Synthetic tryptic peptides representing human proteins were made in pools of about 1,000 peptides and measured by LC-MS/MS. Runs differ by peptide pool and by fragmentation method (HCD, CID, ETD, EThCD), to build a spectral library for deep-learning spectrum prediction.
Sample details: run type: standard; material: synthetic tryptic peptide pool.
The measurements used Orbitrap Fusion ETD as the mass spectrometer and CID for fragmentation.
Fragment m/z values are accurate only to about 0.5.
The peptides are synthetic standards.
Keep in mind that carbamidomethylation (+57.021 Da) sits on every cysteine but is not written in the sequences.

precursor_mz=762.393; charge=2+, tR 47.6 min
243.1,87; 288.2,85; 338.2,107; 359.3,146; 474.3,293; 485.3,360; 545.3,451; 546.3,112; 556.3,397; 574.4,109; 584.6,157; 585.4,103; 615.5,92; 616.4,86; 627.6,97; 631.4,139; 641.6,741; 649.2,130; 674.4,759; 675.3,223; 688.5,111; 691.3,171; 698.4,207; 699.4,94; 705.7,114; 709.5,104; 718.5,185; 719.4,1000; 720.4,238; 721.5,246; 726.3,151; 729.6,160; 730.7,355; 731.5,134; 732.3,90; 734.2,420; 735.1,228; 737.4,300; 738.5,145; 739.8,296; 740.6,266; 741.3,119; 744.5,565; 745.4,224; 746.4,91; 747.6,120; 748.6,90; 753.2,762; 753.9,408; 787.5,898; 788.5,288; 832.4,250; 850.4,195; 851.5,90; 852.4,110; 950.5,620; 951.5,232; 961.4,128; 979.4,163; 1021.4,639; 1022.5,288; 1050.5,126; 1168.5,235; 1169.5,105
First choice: ELLM[Oxidation]AYLEADALR
Estimated probability: 99%
Modifications: oxidation on M4 | Chemical formula: C67H110N16O22S | Bonds covered: 10 of 12 | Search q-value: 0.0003
What each peak is:
719.4	b6-H2O
787.5	y7
753.2	precursor-H2O^2+
674.4	y6
641.6	y11^2+
1021.4	y9
950.5	y8
545.3	y5
556.3	b5-H2O
485.3	b4-H2O
737.4	b6
474.3	y4
788.5	y7 isotope
1022.5	y9 isotope
832.4	b7-H2O
720.4	b6-H2O isotope
1168.5	y10
951.5	y8 isotope
675.3	y6 isotope
850.4	b7
979.4	b8
359.3	y3
738.5	b6 isotope
961.4	b8-H2O
1050.5	b9
574.4	b5
338.2	b3-H2O
1169.5	y10 isotope
851.5	b7 isotope
243.1	b2
288.2	y2